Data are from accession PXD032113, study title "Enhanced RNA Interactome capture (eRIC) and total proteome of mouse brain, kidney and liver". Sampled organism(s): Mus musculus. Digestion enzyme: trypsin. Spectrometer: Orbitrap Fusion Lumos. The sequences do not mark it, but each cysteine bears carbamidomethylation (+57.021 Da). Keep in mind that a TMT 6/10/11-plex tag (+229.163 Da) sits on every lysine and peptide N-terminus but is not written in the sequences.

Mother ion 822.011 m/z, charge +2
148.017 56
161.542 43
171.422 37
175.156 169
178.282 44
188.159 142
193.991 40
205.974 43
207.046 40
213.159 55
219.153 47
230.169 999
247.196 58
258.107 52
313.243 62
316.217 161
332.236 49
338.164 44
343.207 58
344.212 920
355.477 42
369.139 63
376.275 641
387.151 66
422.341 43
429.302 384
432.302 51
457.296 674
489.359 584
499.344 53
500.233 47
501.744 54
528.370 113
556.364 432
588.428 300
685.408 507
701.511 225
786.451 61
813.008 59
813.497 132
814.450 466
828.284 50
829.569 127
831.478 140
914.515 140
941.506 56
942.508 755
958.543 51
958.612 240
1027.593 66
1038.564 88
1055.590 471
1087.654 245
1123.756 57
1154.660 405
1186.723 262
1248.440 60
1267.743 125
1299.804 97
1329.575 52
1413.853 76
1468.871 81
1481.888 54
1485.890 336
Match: NIVEEQLVLK
Match confidence: confident
PTMs: only the fixed ones
Formula: C69[13C]8H133N15[15N]2O21
Calculated monoisotopic mass: 1642.0071 Da
Bonds covered: 9 of 9
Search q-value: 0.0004
Source protein: Complex I assembly factor ACAD9, mitochondrial (Acad9, Q8JZN5)
Location: 526-535
Taxon: Mus musculus
Identified fragments: 213.159 (internal IV), 230.169 (intact tag), 258.107 (internal EQ), 316.217 (a1), 344.212 (b1), 369.139 (internal EEQ-H2O), 376.275 (y1), 387.151 (internal EEQ), 429.302 (a2), 457.296 (b2), 489.359 (y2), 500.233 (internal EEQL), 528.370 (a3), 556.364 (b3), 588.428 (y3), 685.408 (b4), 701.511 (y4), 786.451 (a5), 813.008 (prec-H2O++), 813.497 (prec-NH3++), 814.450 (b5), 829.569 (y5), 914.515 (a6), 942.508 (b6), 958.612 (y6), 1027.593 (a7), 1038.564 (b7-NH3), 1055.590 (b7), 1087.654 (y7), 1154.660 (b8), 1186.723 (y8), 1267.743 (b9), 1299.804 (y9)